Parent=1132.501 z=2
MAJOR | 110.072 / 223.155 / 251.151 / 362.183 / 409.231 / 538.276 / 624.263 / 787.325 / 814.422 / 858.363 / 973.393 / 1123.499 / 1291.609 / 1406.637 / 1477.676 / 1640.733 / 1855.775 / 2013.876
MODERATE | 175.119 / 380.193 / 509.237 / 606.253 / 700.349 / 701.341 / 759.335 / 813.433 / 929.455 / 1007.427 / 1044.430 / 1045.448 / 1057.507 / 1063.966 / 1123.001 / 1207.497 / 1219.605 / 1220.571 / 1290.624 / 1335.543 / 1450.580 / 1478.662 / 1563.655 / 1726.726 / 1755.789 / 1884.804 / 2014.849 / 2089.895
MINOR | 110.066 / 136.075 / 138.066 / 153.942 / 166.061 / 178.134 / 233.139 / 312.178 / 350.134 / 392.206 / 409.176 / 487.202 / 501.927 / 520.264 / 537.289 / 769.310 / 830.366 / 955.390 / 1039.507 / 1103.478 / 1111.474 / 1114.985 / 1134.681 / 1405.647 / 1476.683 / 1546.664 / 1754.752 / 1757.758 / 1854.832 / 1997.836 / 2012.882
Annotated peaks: 175.119 -> y(1); 312.178 -> y(2); 409.231 -> y(3); 538.276 -> y(4); 701.341 -> y(5); 814.422 -> y(6); 929.455 -> y(7); 1057.507 -> y(8); 1220.571 -> y(9); 1291.609 -> y(10); 1406.637 -> y(11); 1477.676 -> y(12); 1640.733 -> y(13); 1884.804 -> y(15); 1007.427 -> y(16)^2; 1063.966 -> y(17)^2; 251.151 -> b(2); 380.193 -> b(3); 509.237 -> b(4); 624.263 -> b(5); 787.325 -> b(6); 858.363 -> b(7); 973.393 -> b(8); 1044.430 -> b(9); 1207.497 -> b(10); 1335.543 -> b(11); 1450.580 -> b(12); 1563.655 -> b(13); 1726.726 -> b(14); 1855.775 -> b(15); 2089.895 -> b(17); 1045.448 -> b(17)^2; 392.206 -> y(3)-NH3; 520.264 -> y(4)-H2O; 1039.507 -> y(8)-H2O; 233.139 -> b(2)-H2O; 362.183 -> b(3)-H2O; 606.253 -> b(5)-H2O; 769.310 -> b(6)-H2O; 955.390 -> b(8)-H2O; 223.155 -> a(2); 759.335 -> a(6); 830.366 -> a(7); 1123.499 -> precursor-H2O^2; 350.134 -> int DYA; 487.202 -> int LEED; 110.072 -> immonium H; 136.075 -> immonium Y
Possible identities:
- HLEEDYADAYQDLYQ[Deamidated]PHR 0.99
PTMs: deamidation on Q15 | Calculated mass: 2262.9818 Da | Matched intensity: 86% | Bond coverage: 17 of 17 | From protein: Voltage-dependent L-type calcium channel subunit beta-3 (CACNB3, P54284) | Position in protein: 424-441 | Organism: Homo sapiens | Precursor neutral mass: 2262.987 Da | Residues the ladder does not order: none

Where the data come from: The sample was obtained from Homo sapiens. Protease for the digest: trypsin. The fragments were produced by HCD.